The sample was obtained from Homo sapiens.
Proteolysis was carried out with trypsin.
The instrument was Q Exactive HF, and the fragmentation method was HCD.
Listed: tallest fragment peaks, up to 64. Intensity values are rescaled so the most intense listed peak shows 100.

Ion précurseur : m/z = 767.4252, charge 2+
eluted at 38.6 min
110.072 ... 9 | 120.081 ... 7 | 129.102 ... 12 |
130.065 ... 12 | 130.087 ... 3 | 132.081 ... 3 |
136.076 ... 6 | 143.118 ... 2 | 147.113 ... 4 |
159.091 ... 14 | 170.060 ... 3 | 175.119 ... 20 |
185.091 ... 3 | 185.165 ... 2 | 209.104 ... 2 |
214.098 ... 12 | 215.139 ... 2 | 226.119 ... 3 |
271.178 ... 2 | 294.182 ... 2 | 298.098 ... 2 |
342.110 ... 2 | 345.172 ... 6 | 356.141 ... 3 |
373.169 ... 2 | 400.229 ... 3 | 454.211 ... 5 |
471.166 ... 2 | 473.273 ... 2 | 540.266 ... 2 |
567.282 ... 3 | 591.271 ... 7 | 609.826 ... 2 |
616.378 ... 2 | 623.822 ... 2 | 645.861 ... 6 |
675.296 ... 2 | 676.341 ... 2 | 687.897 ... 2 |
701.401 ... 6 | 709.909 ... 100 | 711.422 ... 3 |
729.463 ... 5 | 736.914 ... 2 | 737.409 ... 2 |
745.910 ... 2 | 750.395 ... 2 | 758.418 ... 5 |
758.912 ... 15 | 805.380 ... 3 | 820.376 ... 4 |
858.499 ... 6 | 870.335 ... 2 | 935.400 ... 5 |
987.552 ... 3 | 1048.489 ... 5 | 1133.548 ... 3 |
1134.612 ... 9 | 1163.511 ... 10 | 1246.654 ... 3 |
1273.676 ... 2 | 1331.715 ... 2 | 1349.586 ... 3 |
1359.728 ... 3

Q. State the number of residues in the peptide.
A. Residues: 12.

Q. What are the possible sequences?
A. DKRFEELTNLIR
Est. probability: 99%

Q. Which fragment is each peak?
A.
120.081 → Imm-F
175.119 → y1+
215.139 → internal LT
226.119 → b2-H2O+
271.178 → y2-NH3+
400.229 → b3+
567.282 → b9++
616.378 → y5+
623.822 → b10++
645.861 → y10++
676.341 → b5+
701.401 → y11-NH3++
709.909 → y11++
729.463 → y6+
758.418 → precursor-H2O++
758.912 → precursor-NH3++
805.380 → b6+
858.499 → y7+
987.552 → y8+
1133.548 → b9+
1134.612 → y9+
1246.654 → b10+
1273.676 → y10-NH3+
1359.728 → b11+